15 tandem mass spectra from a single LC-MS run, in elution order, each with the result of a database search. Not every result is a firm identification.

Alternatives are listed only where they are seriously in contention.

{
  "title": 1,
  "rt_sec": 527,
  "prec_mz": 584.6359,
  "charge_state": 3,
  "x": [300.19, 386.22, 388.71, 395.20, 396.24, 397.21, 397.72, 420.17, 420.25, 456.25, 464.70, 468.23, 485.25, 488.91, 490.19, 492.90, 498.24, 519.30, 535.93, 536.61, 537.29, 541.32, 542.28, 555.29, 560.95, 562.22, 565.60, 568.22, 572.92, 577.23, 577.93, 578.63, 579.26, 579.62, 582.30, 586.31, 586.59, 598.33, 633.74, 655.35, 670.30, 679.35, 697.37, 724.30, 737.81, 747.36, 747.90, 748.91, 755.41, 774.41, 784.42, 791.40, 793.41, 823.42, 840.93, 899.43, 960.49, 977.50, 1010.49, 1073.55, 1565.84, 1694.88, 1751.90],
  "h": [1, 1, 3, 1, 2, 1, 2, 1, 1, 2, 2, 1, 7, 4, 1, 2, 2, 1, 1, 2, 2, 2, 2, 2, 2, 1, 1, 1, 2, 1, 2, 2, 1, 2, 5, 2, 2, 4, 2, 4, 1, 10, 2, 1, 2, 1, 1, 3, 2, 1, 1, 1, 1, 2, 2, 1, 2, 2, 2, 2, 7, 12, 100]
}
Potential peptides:
* ADAARPPPPSHNSH(+57.02)LK (confidence 30%)
* ADAARPPPPSH(+57.02)NSHLK (confidence 20%)
* ADAARPPPPSHNSHLK(+57.02) (confidence 20%)
* anything else (confidence 30%)
These differ only in where the modification sits.
What each peak is for the first candidate: 1751.90 precursor, 679.35 b7, 485.25 b5, 1565.84 y14, 582.30 b6, 655.35 y5, 388.71 b8++, 578.63 precursor-H2O+++, 840.93 y15++, 960.49 b10, 1073.55 y9, 774.41 y6-H2O, 468.23 b5-NH3, 747.90 y13++

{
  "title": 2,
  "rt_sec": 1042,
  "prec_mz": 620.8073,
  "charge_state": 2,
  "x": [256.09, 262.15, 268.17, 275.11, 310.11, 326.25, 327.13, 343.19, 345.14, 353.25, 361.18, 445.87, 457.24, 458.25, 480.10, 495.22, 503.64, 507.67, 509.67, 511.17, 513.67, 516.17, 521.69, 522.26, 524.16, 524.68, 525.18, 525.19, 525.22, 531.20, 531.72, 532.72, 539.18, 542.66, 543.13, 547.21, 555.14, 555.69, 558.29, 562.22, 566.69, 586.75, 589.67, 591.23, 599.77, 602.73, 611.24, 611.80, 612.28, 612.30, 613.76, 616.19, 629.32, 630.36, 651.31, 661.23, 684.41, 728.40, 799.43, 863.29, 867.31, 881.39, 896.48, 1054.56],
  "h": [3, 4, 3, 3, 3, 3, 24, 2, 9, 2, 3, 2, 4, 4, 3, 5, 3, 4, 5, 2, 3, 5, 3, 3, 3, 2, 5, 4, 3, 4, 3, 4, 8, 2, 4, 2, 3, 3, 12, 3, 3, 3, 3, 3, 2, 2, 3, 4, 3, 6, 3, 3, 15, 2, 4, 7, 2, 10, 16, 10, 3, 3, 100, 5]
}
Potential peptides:
* GESAPAVATGD(-18.01)GVK (confidence 70%)
* GESAPAVAT(-18.01)GDGVK (confidence 10%)
* anything else (confidence 20%)
These differ only in where the modification sits.
What each peak is for the first candidate: 896.48 y10, 327.13 b4-H2O, 799.43 y9, 629.32 y7, 558.29 y6, 728.40 y8, 345.14 b4, 612.30 b7, 1054.56 y12, 495.22 b6-H2O, 457.24 y5, 256.09 b3-H2O, 268.17 internal-PAV

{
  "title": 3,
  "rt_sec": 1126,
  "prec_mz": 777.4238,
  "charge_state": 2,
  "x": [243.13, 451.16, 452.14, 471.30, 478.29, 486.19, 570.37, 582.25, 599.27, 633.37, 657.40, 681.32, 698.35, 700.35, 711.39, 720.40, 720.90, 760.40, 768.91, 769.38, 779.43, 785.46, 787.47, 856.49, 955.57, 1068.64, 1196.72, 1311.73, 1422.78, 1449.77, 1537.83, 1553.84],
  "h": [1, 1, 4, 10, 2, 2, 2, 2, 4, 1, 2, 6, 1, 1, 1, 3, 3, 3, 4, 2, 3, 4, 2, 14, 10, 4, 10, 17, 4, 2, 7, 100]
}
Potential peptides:
* NQN(+0.98)GAIVAQSVPKAR (confidence 98%)
Intensity explained: 88%
Residues whose order the peaks leave open: G4-A5, P12-R15
What each peak is: 1553.84 precursor, 1311.73 y13, 856.49 y8, 955.57 y9, 471.30 y4, 1196.72 y12, 681.32 b7-NH3, 785.46 y7, 768.91 precursor-NH3++, 599.27 b6, 1422.78 y14-NH3, 1068.64 y10, 720.90 y14++ isotope, 720.40 y14++, 657.40 y6, 582.25 b6-NH3, 769.38 b8, 486.19 b5, 478.29 y9++, 570.37 y5, 698.35 b7, 711.39 y14-H2O++

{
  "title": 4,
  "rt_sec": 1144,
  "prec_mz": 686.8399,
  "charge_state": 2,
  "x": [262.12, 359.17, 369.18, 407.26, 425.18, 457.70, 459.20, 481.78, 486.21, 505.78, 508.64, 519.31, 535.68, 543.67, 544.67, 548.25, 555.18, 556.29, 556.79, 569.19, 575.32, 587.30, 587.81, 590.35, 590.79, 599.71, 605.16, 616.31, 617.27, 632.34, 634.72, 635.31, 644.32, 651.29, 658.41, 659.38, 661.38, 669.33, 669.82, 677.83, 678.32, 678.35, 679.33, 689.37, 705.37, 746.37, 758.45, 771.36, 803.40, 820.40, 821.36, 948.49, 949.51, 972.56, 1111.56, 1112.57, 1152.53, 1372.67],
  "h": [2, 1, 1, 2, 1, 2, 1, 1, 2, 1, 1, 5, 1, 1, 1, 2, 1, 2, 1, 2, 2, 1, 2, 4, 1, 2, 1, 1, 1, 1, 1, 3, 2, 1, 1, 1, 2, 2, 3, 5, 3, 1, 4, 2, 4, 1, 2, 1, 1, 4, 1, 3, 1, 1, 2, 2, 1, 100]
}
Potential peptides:
* NFYKDN(+0.98)ALTTGK (confidence 90%)
Intensity explained: 66%
Residues whose order the peaks leave open: N1-F2, L8-K12
What each peak is: 1372.67 precursor, 677.83 precursor-H2O++, 519.31 y5, 705.37 y7, 590.35 y6, 820.40 y8, 678.32 precursor-NH3++, 948.49 y9, 1112.57 y10 isotope, 1111.56 y10, 425.18 b3, 1152.53 b10-NH3

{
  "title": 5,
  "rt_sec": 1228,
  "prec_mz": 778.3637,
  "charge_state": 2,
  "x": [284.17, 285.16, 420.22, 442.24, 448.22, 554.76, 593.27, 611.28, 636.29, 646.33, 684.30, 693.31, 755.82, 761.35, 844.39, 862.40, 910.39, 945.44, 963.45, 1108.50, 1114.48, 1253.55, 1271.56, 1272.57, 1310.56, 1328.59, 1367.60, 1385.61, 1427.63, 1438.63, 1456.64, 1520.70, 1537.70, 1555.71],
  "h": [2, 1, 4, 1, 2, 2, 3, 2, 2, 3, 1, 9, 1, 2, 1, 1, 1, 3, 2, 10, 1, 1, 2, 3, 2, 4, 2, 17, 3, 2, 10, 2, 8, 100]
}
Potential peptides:
* VAGGYYT(-18.01)TDGFSAHK (confidence 70%)
* VAGGYYTT(-18.01)DGFSAHK (confidence 15%)
* anything else (confidence 15%)
These differ only in where the modification sits.
What each peak is for the first candidate: 1555.71 precursor, 1385.61 y13, 1108.50 y10, 1456.64 y14, 693.31 y13++, 1328.59 y12, 420.22 a5, 593.27 b6-H2O, 646.33 y6, 945.44 y9, 1272.57 y11 isotope, 1367.60 y13-H2O, 636.29 y11++, 448.22 b5, 761.35 y7, 1271.56 y11, 611.28 b6, 284.17 y2, 1438.63 y14-H2O, 554.76 y10++, 910.39 b9, 442.24 y4, 844.39 y8-H2O, 684.30 y13-H2O++, 1253.55 y11-H2O, 862.40 y8, 1114.48 b11, 285.16 b4

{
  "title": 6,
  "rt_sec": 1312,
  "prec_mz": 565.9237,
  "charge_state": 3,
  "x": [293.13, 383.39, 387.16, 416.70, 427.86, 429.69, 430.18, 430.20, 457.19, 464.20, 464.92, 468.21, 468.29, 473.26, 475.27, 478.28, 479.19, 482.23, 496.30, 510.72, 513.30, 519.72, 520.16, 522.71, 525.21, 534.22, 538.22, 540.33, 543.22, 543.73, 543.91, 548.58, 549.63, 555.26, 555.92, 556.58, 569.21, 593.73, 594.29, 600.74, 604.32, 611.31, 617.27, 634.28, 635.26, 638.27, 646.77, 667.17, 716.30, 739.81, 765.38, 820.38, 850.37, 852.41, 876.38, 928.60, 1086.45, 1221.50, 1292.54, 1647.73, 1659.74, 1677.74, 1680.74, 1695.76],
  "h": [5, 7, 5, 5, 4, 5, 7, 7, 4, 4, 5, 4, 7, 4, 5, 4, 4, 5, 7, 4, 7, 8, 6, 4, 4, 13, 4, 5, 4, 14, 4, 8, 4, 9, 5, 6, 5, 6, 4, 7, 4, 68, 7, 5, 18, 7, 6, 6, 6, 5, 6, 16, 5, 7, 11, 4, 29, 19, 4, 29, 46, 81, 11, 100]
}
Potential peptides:
* ERPIDPGSSEEAWAK and an aluminium ion in place of three protons (+23.958 Da), position not fixed by the fragments (confidence 90%)
What each peak is: 1695.76 precursor, 611.31 b5, 1221.50 b11, 534.22 y10-H2O++, 852.41 b8, 638.27 b12-NH3++, 600.74 y11++, 646.77 b12++, 765.38 b7, 739.81 b13++, 475.27 y4, 594.29 b5-NH3, 478.28 b4-H2O, 538.22 b10-NH3++, 604.32 y5, 457.19 y8-H2O++, 543.22 y10++, 1292.54 b12

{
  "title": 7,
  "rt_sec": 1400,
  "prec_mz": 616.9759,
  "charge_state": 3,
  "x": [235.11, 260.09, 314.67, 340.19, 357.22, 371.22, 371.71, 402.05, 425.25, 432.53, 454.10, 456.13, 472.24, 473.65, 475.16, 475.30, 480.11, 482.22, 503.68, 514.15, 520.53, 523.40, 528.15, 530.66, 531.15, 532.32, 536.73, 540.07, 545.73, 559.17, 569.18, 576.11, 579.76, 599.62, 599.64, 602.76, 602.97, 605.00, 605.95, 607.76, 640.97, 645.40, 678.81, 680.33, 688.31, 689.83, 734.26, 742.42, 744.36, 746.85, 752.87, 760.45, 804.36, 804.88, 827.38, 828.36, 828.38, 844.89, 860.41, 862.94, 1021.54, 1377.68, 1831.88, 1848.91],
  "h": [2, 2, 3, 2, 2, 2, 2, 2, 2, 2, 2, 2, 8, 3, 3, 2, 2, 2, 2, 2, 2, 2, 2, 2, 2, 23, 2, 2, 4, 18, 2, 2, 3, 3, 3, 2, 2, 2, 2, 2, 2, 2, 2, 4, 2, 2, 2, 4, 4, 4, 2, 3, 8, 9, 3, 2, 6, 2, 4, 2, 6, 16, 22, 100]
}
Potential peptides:
* KLN(+0.98)DPSGDFDNLGATKR (confidence 98%)
Intensity explained: 58%
Residues whose order the peaks leave open: K1-L2, P5-D8, F9-D10, A14-R17
What each peak is: 1848.91 precursor, 532.32 y5, 1377.68 y13, 804.36 y15++, 472.24 b4, 828.38 b8, 1021.54 y9, 742.42 y7-NH3, 545.73 b10++, 680.33 y13-H2O++, 746.85 y14++, 645.40 y6, 357.22 b3, 536.73 b10-H2O++, 475.30 y4, 371.22 y7-H2O++, 340.19 b3-NH3, 678.81 b13-H2O++, 602.76 b11++, 371.71 y7-NH3++

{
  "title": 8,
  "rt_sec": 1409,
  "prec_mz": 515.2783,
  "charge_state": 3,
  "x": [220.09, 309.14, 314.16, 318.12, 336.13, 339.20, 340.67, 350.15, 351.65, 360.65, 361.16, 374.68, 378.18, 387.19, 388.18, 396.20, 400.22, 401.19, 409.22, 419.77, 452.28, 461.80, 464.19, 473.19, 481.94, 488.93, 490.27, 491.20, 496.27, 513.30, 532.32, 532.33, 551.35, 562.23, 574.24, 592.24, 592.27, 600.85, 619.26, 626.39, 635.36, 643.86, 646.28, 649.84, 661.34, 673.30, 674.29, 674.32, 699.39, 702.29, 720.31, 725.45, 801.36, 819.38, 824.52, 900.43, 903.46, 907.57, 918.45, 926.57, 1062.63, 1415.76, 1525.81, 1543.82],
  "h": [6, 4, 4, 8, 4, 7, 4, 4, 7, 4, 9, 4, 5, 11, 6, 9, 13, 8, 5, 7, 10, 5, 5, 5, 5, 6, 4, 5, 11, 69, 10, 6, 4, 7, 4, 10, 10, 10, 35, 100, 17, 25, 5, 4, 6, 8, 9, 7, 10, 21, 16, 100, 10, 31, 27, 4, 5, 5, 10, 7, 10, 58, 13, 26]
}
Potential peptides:
* GAESHHTVVLID(-18.01)GVK (confidence 85%)
* anything else (confidence 15%)
Intensity explained: 69%
Residues whose order the peaks leave open: G1-A2, S4-H5, D12-G13, V14-K15
What each peak is: 725.45 y7, 626.39 y6, 513.30 y5, 1415.76 y13, 619.26 b6, 819.38 b8, 824.52 y8, 1543.82 precursor, 643.86 y12++, 702.29 b7-H2O, 720.31 b7, 400.22 y4, 496.27 y5-NH3, 699.39 y13-H2O++, 801.36 b8-H2O, 918.45 b9, 1062.63 y10, 401.19 b8-H2O++, 351.65 b7-H2O++, 464.19 b5-H2O, 491.20 internal-ESHH, 907.57 y9-H2O, 360.65 b7++, 900.43 b9-H2O, 649.84 b13++

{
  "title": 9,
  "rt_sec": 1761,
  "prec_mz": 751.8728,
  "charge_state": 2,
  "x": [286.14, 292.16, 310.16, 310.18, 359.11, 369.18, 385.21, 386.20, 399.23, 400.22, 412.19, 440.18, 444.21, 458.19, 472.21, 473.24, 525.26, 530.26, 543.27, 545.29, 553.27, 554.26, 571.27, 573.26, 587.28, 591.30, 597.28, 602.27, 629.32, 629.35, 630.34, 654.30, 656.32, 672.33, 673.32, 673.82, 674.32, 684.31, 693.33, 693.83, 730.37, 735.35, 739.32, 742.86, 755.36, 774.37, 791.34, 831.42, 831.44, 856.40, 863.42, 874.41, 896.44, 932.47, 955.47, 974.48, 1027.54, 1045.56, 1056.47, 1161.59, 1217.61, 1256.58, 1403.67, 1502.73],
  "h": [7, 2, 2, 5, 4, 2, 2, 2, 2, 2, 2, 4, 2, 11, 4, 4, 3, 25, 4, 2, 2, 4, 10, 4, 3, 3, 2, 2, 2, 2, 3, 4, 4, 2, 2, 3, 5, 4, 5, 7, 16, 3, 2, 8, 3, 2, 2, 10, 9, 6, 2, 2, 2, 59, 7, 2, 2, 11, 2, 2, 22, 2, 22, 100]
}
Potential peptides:
* VGEGN(+0.98)LTTTVGYYK (confidence 98%)
Intensity explained: 79%
Residues whose order the peaks leave open: G4-N5, Y13-K14
What each peak is: 1502.73 precursor, 932.47 y8, 530.26 y4, 1217.61 y11, 1403.67 y13, 730.37 y6, 458.19 b5, 1045.56 y9, 571.27 b6, 831.42 y7, 742.86 precursor-H2O++, 693.83 y13-NH3++, 955.47 b10-H2O, 286.14 b3, 856.40 b9-H2O, 693.33 y13-H2O++, 310.18 y2, 674.32 y12++ isotope, 473.24 y3, 654.30 b7-H2O, 440.18 b5-H2O, 755.36 b8-H2O, 673.82 y12++, 629.32 y5, 292.16 y2-H2O, 553.27 b6-H2O, 874.41 b9, 672.33 b7, 1027.54 y9-H2O

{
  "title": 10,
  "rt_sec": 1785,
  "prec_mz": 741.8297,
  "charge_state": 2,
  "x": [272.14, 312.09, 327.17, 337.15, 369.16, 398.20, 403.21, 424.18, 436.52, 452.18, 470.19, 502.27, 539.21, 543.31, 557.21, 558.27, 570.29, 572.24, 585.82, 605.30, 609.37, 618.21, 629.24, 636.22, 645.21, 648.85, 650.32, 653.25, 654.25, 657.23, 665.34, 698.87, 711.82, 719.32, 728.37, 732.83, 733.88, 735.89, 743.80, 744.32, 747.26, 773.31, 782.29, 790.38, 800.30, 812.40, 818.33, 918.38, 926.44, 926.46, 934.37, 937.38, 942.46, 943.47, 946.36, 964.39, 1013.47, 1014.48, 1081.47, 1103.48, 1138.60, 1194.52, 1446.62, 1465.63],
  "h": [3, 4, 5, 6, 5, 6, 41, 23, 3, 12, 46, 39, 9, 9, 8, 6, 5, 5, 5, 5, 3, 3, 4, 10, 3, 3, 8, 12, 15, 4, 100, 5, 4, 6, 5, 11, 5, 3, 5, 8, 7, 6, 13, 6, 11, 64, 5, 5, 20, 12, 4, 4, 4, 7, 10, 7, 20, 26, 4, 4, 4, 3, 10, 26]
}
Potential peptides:
* SGD(-18.01)LDSNFYVNNR (confidence 45%)
* S(-18.01)GDLDSNFYVNNR (confidence 35%)
* SGDLD(-18.01)SNFYVNNR (confidence 5%)
These differ only in where the modification sits.
What each peak is for the first candidate: 665.34 y5, 812.40 y6, 470.19 b5, 403.21 y3, 502.27 y4, 926.44 y7, 1013.47 y8, 654.25 b7-NH3, 653.25 b7-H2O, 452.18 b5-H2O, 732.83 precursor-H2O++, 539.21 b6-H2O, 557.21 b6, 337.15 b4-H2O, 818.33 b8, 272.14 y2-NH3, 1194.52 b11

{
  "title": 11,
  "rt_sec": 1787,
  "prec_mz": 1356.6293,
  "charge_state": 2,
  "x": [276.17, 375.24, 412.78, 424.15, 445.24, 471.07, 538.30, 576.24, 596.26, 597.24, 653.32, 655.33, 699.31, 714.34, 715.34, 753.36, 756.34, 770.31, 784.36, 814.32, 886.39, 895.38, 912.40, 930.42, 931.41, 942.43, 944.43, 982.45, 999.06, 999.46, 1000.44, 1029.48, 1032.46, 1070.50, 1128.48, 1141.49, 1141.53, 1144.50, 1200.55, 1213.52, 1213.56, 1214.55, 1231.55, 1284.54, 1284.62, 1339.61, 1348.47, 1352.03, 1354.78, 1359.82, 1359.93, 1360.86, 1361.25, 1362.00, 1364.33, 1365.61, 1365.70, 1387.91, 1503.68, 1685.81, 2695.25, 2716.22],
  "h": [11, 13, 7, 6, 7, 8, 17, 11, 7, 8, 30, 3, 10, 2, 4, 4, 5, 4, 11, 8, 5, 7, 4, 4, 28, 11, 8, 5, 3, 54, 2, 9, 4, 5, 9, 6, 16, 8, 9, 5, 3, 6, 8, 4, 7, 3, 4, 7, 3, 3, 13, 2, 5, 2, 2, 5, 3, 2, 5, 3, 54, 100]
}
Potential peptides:
* VDVNQGTTDVDSPTAAAAGGTMN(+0.98)YVTR (confidence 99%)
Intensity explained: 35%
Residues whose order the peaks leave open: V1-T7, T8-D9, P13-A16, G20-T21, T26-R27
What each peak is: 999.46 y9, 653.32 y5, 538.30 y4, 1141.53 y11, 375.24 y3, 276.17 y2, 784.36 y6, 942.43 y8, 1029.48 b10, 1144.50 b11, 1231.55 b12, 596.26 b6-NH3, 1070.50 y10, 1213.52 b12-H2O, 912.40 b9-H2O, 930.42 b9, 714.34 b7

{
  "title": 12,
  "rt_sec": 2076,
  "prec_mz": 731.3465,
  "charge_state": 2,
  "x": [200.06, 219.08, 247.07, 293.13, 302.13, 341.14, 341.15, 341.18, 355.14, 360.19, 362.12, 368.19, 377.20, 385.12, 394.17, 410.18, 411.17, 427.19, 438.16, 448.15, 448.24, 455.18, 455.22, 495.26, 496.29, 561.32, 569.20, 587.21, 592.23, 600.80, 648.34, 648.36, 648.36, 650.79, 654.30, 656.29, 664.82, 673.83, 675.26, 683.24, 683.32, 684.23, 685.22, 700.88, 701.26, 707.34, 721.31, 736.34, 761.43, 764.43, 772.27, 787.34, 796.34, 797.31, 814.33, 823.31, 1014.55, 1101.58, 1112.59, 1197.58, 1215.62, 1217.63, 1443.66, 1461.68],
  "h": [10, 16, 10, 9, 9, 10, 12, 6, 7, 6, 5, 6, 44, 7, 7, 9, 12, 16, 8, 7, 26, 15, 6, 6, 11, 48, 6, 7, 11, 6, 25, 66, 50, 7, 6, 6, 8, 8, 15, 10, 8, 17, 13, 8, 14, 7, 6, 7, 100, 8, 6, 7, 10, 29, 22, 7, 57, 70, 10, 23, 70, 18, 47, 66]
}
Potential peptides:
* DMNSD(-18.01)GVISLAETK (confidence 85%)
* anything else (confidence 15%)
Intensity explained: 60%
Residues whose order the peaks leave open: D5-V7, E12-K14
What each peak is: 761.43 y7, 1101.58 y11, 1215.62 y12, 648.36 y6, 1461.68 precursor, 1014.55 y10, 561.32 y5, 377.20 y3, 797.31 b8-NH3, 448.24 y4, 814.33 b8, 684.23 b7-NH3, 219.08 a2, 701.26 b7, 247.07 b2, 341.14 internal-SD(-18.01)GV, 796.34 b8-H2O, 683.24 b7-H2O, 673.83 y13++, 664.82 y13-H2O++, 448.15 b4

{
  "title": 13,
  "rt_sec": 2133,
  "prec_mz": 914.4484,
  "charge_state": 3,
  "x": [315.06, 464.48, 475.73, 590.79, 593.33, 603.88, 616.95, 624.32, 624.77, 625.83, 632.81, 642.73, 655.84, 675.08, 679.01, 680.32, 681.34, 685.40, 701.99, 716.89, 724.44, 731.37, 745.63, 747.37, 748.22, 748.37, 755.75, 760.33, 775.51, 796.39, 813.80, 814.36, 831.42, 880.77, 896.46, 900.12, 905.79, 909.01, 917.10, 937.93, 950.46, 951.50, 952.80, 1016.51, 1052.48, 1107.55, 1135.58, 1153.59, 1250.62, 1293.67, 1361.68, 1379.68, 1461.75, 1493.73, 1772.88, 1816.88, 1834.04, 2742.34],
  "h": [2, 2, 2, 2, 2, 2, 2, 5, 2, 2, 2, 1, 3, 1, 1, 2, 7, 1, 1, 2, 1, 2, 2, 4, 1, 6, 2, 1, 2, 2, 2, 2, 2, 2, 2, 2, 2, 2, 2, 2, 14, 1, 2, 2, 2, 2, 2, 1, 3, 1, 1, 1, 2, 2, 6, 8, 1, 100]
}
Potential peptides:
* AELKGEM(+15.99)LQYTVNPSIPASTFNADK with an M+1 precursor (confidence 45%)
* AELKGEM(+15.99)LQYTVN(+0.98)PSIPASTFNADK (confidence 10%)
* anything else (confidence 45%)
The 1 Da shift has two readings: isotope or deamidation.
What each peak is for the first candidate: 950.46 y9, 681.34 y13++, 1772.88 b16-H2O, 624.32 y12++, 747.37 b13++, 475.73 y9++, 1016.51 b9, 1493.73 b13, 1379.68 b12, 1361.68 y13

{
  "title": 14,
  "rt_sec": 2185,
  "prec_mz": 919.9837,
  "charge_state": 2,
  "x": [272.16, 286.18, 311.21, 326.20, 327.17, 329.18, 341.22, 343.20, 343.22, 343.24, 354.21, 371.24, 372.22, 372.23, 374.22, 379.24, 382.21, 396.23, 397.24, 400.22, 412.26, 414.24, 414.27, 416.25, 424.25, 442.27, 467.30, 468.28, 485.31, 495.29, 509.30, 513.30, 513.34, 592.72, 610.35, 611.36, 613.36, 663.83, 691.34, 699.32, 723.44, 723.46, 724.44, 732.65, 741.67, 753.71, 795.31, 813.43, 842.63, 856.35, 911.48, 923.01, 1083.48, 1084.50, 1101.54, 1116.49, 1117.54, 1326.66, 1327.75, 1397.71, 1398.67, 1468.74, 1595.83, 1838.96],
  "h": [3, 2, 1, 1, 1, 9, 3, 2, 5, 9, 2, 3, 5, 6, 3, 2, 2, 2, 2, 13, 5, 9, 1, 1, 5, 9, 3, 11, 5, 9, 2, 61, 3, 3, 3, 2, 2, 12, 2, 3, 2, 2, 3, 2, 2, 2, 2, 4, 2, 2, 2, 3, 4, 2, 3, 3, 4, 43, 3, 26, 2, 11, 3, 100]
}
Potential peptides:
* LTGVAAPIN(-17.03)DYGAIQQPK (confidence 65%)
* anything else (confidence 35%)
What each peak is: 1838.96 precursor, 513.30 b6, 1326.66 y12, 1397.71 y13, 663.83 y12++, 1468.74 y14, 329.18 internal-TGVA, 495.29 b6-H2O, 343.24 a4, 442.27 b5, 372.22 y3, 485.31 a6, 424.25 b5-H2O, 272.16 b3, 371.24 b4, 610.35 b7, 1595.83 b16, 613.36 y5, 723.44 b8, 911.48 precursor-NH3++, 414.27 a5

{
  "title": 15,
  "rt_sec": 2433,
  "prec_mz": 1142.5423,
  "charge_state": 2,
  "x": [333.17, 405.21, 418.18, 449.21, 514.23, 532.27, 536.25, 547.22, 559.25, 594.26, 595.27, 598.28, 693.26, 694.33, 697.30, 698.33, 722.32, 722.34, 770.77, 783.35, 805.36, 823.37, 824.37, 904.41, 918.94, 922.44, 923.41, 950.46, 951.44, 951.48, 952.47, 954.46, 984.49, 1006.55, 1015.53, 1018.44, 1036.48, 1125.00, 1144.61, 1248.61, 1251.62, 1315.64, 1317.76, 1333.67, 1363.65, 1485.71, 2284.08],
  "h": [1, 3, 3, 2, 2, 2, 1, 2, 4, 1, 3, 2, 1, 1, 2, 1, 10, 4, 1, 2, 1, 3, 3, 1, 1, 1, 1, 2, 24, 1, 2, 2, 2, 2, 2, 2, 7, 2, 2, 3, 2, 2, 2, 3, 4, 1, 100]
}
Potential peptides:
* GEMLQYTVNPSIPASTFN(+0.98)ADK (confidence 85%)
* anything else (confidence 15%)
Intensity explained: 76%
Residues whose order the peaks leave open: G1-Q5, P10-I12, P13-A14, S15-T16, F17-N18, A19-K21
What each peak is: 2284.08 precursor, 951.44 y9, 722.32 b6, 1036.48 b9, 559.25 b5, 1248.61 y12, 405.21 internal-LQY, 823.37 b7, 824.37 b7 isotope, 1333.67 b12, 595.27 y5, 1315.64 b12-H2O, 783.35 y7, 333.17 y3, 904.41 b8-H2O, 922.44 b8, 918.94 y17-NH3++, 805.36 b7-H2O

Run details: Sample: Caulobacter vibrioides NA1000. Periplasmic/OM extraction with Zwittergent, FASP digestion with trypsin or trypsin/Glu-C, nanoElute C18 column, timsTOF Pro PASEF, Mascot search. The protease used was trypsin. Acquisition instrument: timsTOF Pro.